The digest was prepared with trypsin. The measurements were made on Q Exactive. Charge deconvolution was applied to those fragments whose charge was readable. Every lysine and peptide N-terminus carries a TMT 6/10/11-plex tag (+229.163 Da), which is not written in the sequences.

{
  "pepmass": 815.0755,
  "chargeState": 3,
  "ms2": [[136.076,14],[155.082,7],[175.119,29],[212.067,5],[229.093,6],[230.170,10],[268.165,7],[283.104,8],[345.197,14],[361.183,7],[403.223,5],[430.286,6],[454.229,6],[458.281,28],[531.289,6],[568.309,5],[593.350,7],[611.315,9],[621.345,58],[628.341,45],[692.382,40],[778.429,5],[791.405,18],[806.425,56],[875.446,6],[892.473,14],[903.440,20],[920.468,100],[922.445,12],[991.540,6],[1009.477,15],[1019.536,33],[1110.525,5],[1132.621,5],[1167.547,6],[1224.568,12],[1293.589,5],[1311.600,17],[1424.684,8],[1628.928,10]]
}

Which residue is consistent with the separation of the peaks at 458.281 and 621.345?
Observed difference: 163.064. Matching residue: tyrosine (Y). Residue mass: 163.063.

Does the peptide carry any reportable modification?
Modifications to report: none.

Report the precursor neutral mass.
Evaluating 3 × (m/z − 1.00728) gives 2442.205 Da.

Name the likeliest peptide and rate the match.
1) DLYANNVLSGGTSMYPGIADR (prob. 99%)

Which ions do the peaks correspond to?
imm Y at 136.076; PG internal at 155.082; y1 at 175.119; NN internal at 229.093; intact tag at 230.170; PGI internal at 268.165; b1 at 345.197; y3 at 361.183; a2 at 430.286; PGIAD internal at 454.229; b2 at 458.281; y5 at 531.289; a3 at 593.350; y6-17 at 611.315; b3 at 621.345; y6 at 628.341; b4 at 692.382; a5 at 778.429; y7 at 791.405; b5 at 806.425; a6 at 892.473; b6-17 at 903.440; b6 at 920.468; y8 at 922.445; a7 at 991.540; y9 at 1009.477; b7 at 1019.536; y10 at 1110.525; b8 at 1132.621; y11 at 1167.547; y12 at 1224.568; y13-18 at 1293.589; y13 at 1311.600; y14 at 1424.684

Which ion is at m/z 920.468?
m/z 920.468 is b6: the first 6 residues (DLYANN), charge 1+.

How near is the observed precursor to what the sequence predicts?
Error in ppm: -0.2 (calculated m/z 815.0757).

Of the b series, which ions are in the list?
b1, b2, b3, b4, b5, b6, b7 and b8.